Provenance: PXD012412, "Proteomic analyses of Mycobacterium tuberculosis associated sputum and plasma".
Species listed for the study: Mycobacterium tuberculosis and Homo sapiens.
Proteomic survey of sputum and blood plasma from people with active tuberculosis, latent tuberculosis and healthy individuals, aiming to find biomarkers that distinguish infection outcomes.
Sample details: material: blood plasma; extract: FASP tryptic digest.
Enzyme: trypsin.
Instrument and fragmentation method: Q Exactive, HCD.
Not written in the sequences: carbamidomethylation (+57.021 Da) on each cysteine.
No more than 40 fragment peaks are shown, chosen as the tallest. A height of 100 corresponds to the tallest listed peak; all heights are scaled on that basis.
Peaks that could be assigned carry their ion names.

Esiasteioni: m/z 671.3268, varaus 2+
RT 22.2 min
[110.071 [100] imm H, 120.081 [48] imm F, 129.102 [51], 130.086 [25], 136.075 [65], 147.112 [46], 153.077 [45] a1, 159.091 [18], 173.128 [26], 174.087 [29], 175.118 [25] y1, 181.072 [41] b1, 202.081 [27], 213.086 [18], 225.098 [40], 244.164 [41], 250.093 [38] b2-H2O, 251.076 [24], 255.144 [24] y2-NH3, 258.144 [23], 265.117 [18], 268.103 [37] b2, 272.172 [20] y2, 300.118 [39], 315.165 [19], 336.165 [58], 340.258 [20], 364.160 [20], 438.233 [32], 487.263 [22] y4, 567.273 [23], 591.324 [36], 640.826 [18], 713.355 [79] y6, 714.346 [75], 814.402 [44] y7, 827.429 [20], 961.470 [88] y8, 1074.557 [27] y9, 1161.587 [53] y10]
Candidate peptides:
1. [+43.0058]-HSIFTPETNPR (85%)
2. anything else (15%)
Molecular formula: C58H88N18O19; Explained intensity: 46%; Cleavages seen: 8 of 10; Protein: Plasminogen (PLG, P00747); Protein's organism: Homo sapiens; Neutral mass: 1340.639 Da